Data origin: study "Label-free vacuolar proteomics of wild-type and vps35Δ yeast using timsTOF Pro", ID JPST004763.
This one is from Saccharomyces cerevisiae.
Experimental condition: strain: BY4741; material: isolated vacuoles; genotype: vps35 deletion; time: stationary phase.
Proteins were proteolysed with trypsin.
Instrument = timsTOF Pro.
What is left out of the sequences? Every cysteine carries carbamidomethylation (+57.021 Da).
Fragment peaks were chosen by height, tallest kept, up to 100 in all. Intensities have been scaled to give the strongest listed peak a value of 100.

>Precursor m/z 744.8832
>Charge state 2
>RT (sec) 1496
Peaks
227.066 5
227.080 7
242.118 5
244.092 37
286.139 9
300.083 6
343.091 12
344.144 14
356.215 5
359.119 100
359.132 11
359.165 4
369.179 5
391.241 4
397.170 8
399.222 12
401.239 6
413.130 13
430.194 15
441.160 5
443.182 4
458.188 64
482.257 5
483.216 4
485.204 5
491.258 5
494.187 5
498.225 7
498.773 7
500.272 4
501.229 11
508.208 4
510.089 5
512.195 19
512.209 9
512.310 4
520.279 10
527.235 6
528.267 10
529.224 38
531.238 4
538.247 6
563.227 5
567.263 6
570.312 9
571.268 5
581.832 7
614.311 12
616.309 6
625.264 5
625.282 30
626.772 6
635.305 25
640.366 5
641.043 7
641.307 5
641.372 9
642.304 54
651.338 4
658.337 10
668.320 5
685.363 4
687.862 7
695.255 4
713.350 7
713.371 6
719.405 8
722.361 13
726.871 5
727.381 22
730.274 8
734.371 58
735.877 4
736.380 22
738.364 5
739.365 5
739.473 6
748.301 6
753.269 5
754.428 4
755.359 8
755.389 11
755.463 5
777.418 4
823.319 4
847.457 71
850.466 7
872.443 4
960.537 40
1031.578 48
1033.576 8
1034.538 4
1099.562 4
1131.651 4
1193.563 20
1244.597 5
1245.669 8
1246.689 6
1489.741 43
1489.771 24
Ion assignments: 227.066 b2-NH3, 244.092 b2, 286.139 int. DVA, 344.144 int. EDV, 359.119 b3, 391.241 y3, 399.222 int. DVAL, 430.194 a4, 441.160 b4-NH3, 458.188 b4, 501.229 a5, 512.195 b5-NH3, 520.279 y4, 529.224 b5, 614.311 a6, 625.282 b6-NH3, 635.305 y5, 642.304 b6, 687.862 y12(2+), 734.371 y6, 735.877 precursor-H2O(2+), 738.364 b7-NH3, 755.389 b7, 847.457 y7, 960.537 y8, 1031.578 y9, 1245.669 y11
Suggested sequence: NEDVALIVDEIMK 99%
Mass error: -1.5 ppm
Matched intensity: 57%
Cleavages seen: 10 of 12
Protein match: Bud site selection protein RAX1 (RAX1, Q08760)
Protein positions: 152-164
Protein's organism: Saccharomyces cerevisiae
Neutral mass: 1487.752 Da
Residues the ladder does not order: I11-K13